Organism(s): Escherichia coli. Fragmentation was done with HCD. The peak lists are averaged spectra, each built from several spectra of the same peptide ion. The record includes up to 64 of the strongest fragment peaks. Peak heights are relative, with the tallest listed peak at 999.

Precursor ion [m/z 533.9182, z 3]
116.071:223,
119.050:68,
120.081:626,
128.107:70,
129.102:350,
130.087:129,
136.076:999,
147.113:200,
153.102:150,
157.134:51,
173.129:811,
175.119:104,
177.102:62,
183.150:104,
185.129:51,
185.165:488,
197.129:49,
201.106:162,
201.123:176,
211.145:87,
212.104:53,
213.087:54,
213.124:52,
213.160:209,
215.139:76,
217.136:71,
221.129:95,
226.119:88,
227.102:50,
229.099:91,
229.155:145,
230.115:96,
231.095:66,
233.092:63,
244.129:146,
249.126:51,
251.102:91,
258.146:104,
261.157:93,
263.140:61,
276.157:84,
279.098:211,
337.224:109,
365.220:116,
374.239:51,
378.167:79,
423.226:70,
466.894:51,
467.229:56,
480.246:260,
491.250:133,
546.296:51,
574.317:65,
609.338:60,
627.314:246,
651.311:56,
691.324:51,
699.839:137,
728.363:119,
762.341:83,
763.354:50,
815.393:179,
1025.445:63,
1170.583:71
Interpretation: LVYDMYSTFGFEK
Confidence: 0.99
Runners-up: none found
Modifications: none | Theoretical neutral mass: 1598.7327 Da | Explained intensity: 53% | Taxon: Escherichia coli | Order not shown by the fragments: L1-V2, Y3-D4, M5-Y6
Assigned peaks: 120.081 (immonium F), 129.102 (y1-H2O), 130.087 (y1-NH3), 136.076 (immonium Y), 147.113 (y1), 185.165 (a2), 213.160 (b2), 221.129 (TF-CO internal), 233.092 (YS-H2O internal), 249.126 (TF internal), 251.102 (YS internal), 258.146 (y2-H2O), 263.140 (VY internal), 276.157 (y2), 279.098 (YD internal), 378.167 (VYD internal), 423.226 (y3), 480.246 (y4), 491.250 (b4), 627.314 (y5), 728.363 (y6), 815.393 (y7)